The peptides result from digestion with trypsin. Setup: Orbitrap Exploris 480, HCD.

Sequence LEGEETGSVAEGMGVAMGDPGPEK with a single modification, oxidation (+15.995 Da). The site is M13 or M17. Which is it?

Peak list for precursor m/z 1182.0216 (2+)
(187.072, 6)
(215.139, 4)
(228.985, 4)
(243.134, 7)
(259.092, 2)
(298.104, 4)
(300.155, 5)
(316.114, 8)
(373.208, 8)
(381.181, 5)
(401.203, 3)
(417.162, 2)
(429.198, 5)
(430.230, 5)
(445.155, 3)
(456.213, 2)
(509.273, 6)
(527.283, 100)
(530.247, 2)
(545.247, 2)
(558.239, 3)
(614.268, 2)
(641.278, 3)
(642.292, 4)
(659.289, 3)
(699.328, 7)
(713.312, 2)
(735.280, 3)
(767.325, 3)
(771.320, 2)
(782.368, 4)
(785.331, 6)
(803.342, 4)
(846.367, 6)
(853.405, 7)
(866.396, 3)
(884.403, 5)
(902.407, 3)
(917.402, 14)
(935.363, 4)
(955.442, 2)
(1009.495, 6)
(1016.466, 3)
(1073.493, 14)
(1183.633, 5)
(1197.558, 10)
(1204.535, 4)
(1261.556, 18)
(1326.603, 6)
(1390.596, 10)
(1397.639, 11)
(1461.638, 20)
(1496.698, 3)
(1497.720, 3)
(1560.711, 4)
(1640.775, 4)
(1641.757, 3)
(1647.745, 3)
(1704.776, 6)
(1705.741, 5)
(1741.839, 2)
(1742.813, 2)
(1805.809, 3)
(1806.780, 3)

With the modification at M17, the peptide reads LEGEETGSVAEGMGVAM(ox)GDPGPEK. Checked against y8 at 846.367, y9 at 917.402 and y11 at 1073.493: M17 fits, no fit for M13.

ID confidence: 99%
Identified fragments: {"187.072": "internal EG", "215.139": "a2", "243.134": "b2", "259.092": "internal EE", "298.104": "internal EGE-H2O", "300.155": "b3", "316.114": "internal EGE", "373.208": "y3", "401.203": "a4", "417.162": "internal GEET", "429.198": "b4", "430.230": "y4", "445.155": "internal EGEE", "509.273": "y5-H2O", "527.283": "y5", "530.247": "a5", "558.239": "b5", "641.278": "b6-H2O", "659.289": "b6", "699.328": "y7", "782.368": "y8-CH4SO", "785.331": "b8-H2O", "803.342": "b8", "846.367": "y8", "853.405": "y9-CH4SO", "884.403": "b9-H2O", "902.407": "b9", "917.402": "y9", "955.442": "b10-H2O", "1009.495": "y11-CH4SO", "1016.466": "y10", "1073.493": "y11", "1197.558": "y13-CH4SO", "1204.535": "y12", "1261.556": "y13", "1326.603": "y14-CH4SO", "1390.596": "y14", "1397.639": "y15-CH4SO", "1461.638": "y15", "1496.698": "y16-CH4SO", "1560.711": "y16", "1647.745": "y17", "1805.809": "y19"}